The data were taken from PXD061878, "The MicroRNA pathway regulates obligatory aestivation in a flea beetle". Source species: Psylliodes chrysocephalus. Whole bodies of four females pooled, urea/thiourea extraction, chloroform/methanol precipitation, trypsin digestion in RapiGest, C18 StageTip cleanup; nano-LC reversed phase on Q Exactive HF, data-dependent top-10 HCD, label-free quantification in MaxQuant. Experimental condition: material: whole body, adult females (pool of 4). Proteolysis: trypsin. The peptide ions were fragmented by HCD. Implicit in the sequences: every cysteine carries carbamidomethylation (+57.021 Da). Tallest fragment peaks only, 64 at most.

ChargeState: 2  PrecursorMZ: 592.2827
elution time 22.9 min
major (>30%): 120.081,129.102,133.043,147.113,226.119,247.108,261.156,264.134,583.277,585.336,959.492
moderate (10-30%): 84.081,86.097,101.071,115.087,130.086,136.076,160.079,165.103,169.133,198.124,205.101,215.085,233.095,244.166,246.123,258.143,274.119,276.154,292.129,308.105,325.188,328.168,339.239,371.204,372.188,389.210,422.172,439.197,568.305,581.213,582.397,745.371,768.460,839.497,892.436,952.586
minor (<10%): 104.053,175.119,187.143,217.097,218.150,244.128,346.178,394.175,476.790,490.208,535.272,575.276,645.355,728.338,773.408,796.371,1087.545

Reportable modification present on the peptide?
No, none.

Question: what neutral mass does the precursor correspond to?
1182.551 Da [(m/z − 1.00728) × 2].

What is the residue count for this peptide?
9 amino acid residues.

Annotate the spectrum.
y5 at 585.336; immonium F at 120.081; y1-H2O at 129.102; precursor-H2O^2+ at 583.277; a2 at 264.134; immonium C(cam) at 133.043; y1 at 147.113; y2 at 261.156; y7 at 892.436; y6 at 745.371; y3 at 389.210; y3-NH3 at 372.188; b2 at 292.129; b3-NH3 at 422.172; a1 at 101.071; immonium Y at 136.076; b2-H2O at 274.119; int. PVQ at 325.188; immonium K-NH3 at 84.081; b4-H2O at 581.213; y3-H2O at 371.204; int. FC at 308.105; y1-NH3 at 130.086; b3 at 439.197; y5-NH3 at 568.305; y6-NH3 at 728.338; y2-NH3 at 244.128

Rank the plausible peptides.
{"QYFCPVQNK": "99%"}

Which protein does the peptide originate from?
Inter-alpha-trypsin inhibitor heavy chain H4-like (PSYICH_LOCUS13579, A0A9P0D302), residues 827 to 835 (other genes whose proteins hold it: 1).

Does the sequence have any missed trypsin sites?
None were missed.

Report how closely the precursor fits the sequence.
Theoretical m/z 592.2819; mass error +1.4 ppm.